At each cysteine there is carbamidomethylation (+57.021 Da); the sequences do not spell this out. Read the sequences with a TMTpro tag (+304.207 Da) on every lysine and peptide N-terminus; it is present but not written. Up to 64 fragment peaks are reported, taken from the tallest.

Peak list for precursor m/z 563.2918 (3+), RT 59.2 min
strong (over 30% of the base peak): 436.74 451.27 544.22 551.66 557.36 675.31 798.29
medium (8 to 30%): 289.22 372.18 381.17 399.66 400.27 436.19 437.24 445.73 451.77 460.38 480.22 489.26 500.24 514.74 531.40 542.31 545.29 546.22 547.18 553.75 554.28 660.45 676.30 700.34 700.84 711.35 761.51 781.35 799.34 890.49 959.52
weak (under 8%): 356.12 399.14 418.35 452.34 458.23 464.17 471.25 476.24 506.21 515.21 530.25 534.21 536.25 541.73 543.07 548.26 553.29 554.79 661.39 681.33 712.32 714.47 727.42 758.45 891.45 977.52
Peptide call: LLETESFQM[+15.9949]NR
Match confidence: 99%
Close rivals: none
Mods: oxidation on M9 | Elemental formula: C66[13C]7H119N17[15N]2O24S | Precursor error: -2.1 ppm | Share of listed intensity explained: 36% | Backbone bonds with an ion: 8 of 10 | From protein: Acetyl-CoA carboxylase 1 (ACACA, Q13085) | Position in protein: 597-607 | Stretches of unproven order: F7-Q8, N10-R11
Assigned peaks: 289.22: y2; 356.12: y5²⁺; 399.66: y6²⁺; 418.35: b1; 436.19: y3; 436.74: b5-H2O²⁺; 445.73: b5²⁺; 464.17: y7²⁺; 489.26: b6²⁺; 514.74: y8²⁺; 531.40: b2; 557.36: parent-H2O³⁺; 660.45: b3; 661.39: b3 M+1; 700.34: b9²⁺; 711.35: y5; 712.32: y5 M+1; 761.51: b4; 781.35: y6-NH3; 798.29: y6; 799.34: y6 M+1; 890.49: b5; 891.45: b5 M+1; 959.52: b6-H2O; 977.52: b6

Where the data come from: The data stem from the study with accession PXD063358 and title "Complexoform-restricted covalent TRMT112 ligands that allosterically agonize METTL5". Species: Homo sapiens. Peptides were generated by digestion with trypsin. The peptide ions were fragmented by CID. MS2 resolution: low (0.5 m/z tolerance).